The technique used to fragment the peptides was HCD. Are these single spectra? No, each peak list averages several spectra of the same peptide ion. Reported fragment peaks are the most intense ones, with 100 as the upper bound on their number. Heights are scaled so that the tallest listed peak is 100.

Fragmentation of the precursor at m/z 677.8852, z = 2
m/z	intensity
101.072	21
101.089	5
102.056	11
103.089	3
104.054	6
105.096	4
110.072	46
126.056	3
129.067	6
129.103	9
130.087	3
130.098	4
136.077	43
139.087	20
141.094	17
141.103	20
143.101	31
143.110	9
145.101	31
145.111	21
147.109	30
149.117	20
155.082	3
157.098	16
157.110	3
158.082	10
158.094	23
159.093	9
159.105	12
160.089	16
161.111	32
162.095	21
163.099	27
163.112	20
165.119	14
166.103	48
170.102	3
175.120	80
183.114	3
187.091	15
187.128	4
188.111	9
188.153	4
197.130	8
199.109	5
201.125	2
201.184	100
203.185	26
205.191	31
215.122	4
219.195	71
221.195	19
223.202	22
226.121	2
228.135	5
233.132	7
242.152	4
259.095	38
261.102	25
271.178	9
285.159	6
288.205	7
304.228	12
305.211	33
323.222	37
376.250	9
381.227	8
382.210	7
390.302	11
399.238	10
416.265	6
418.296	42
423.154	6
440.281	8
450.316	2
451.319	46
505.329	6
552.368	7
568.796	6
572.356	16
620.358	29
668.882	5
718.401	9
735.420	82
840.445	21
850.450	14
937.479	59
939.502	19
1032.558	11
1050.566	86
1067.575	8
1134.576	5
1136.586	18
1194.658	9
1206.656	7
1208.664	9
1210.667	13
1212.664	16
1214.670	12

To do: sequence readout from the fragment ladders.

A precursor at m/z 677.8852 with charge 2+ means a neutral mass of 1353.756 Da.

y series, reading in from the C-terminus, initial value water plus a proton (19.018):
y1 175.120: +156.102 = R
y2 288.205: +113.085 = L/I
y3 416.265: +128.060 = Q
y 572.356: +156.091 = possibly R, or G + V (order not shown)
y 735.420: +163.064 = Y
y 850.450: +115.030 = D
y 937.479: +87.029 = S
Gap between the last y ion and the whole peptide (MH+): 417.28 = L/I with the terminal +304.21

Reading the b ions from the N-terminus, with a proton (1.007) as the start:
b1 418.296: +417.289 = L/I with the terminal +304.21
b2 505.329: +87.033 = S
b3 620.358: +115.029 = D
b5 840.445: +220.087 = possibly G + Y (order not shown)
b7 1067.575: +227.130 = possibly A + R, or L/I + N, or Q + V (order not shown)
Whole peptide (MH+, less water) minus the last b ion: 269.18 = possibly L/I + R (order not shown)

Joining the ladders at b 840.445 and y 572.356: 57.03 = G
Joining the ladders at b 840.445 and y 416.265: 99.06 = V

The matching peptide is [iTRAQ8plex]-LSDYGVQLR; 1353.756 Da is its calculated mass. The mass differences alone cannot distinguish L from I.

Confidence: 99%
What each peak is:
* 101.072 = immonium Q
* 136.077 = immonium Y
* 157.110 = y1-H2O
* 158.094 = y1-NH3
* 175.120 = y1
* 271.178 = y2-NH3
* 285.159 = int(GVQ)
* 288.205 = y2
* 305.211 = intact tag
* 390.302 = a1
* 399.238 = y3-NH3
* 416.265 = y3
* 418.296 = b1
* 423.154 = int(SDYG)
* 505.329 = b2
* 572.356 = y5
* 620.358 = b3
* 668.882 = prec-H2O(2+)
* 735.420 = y6
* 840.445 = b5
* 850.450 = y7
* 937.479 = y8
* 1067.575 = b7